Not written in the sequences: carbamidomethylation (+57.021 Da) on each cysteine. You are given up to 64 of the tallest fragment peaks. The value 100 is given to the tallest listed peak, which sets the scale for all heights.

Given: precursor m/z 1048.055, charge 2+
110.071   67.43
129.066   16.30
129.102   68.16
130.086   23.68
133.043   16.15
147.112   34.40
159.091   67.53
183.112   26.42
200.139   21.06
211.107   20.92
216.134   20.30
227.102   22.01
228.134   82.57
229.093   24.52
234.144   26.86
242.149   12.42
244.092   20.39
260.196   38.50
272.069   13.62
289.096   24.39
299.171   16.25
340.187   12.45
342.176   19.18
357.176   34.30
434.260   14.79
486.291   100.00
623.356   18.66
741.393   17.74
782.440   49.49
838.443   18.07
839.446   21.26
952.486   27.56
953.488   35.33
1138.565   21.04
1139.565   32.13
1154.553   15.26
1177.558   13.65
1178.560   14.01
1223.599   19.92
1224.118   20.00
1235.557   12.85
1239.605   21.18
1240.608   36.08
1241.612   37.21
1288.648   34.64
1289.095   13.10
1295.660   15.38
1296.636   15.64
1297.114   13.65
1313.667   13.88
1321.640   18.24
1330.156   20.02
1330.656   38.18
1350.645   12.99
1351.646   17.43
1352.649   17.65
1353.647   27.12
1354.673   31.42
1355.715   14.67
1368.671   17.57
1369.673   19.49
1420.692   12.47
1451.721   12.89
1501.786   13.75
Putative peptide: LIETHFGIDVSTPPEQLAK
Confidence: 60%
Could also be: something else, 40%
Precursor neutral mass: 2094.095 Da
Assigned peaks:
110.071   67.43 H immonium
129.066   16.30 ?
129.102   68.16 y1-H2O
130.086   23.68 y1-NH3
133.043   16.15 ?
147.112   34.40 y1
159.091   67.53 ?
183.112   26.42 ?
200.139   21.06 y2-H2O
211.107   20.92 ?
216.134   20.30 ?
227.102   22.01 ?
228.134   82.57 ?
229.093   24.52 ?
234.144   26.86 ?
242.149   12.42 ?
244.092   20.39 ?
260.196   38.50 ?
272.069   13.62 ?
289.096   24.39 ?
299.171   16.25 ?
340.187   12.45 ?
342.176   19.18 ?
357.176   34.30 ?
434.260   14.79 ?
486.291   100.00 ?
623.356   18.66 ?
741.393   17.74 b6
782.440   49.49 y7
838.443   18.07 ?
839.446   21.26 ?
952.486   27.56 ?
953.488   35.33 y9-NH3
1138.565   21.04 ?
1139.565   32.13 ?
1154.553   15.26 ?
1177.558   13.65 ?
1178.560   14.01 ?
1223.599   19.92 ?
1224.118   20.00 ?
1235.557   12.85 ?
1239.605   21.18 ?
1240.608   36.08 ?
1241.612   37.21 ?
1288.648   34.64 ?
1289.095   13.10 ?
1295.660   15.38 b12-H2O
1296.636   15.64 ?
1297.114   13.65 ?
1313.667   13.88 b12
1321.640   18.24 ?
1330.156   20.02 ?
1330.656   38.18 ?
1350.645   12.99 ?
1351.646   17.43 ?
1352.649   17.65 ?
1353.647   27.12 ?
1354.673   31.42 ?
1355.715   14.67 ?
1368.671   17.57 ?
1369.673   19.49 ?
1420.692   12.47 ?
1451.721   12.89 ?
1501.786   13.75 y14
Probably mixed in: LNECQLNNLNALEPDHRVESEGGLIQTWNSQHPELK (4+, m/z 1046.51): b2 228.13, y2 260.20, b3 357.18, y4 486.29, y7 838.44, y8 952.49, y9 1138.57, y10 1239.61

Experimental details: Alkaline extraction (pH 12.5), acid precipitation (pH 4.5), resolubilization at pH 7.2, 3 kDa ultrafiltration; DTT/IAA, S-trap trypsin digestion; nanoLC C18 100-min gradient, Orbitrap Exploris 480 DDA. Digest: trypsin. Instrument: Orbitrap Exploris 480, HCD.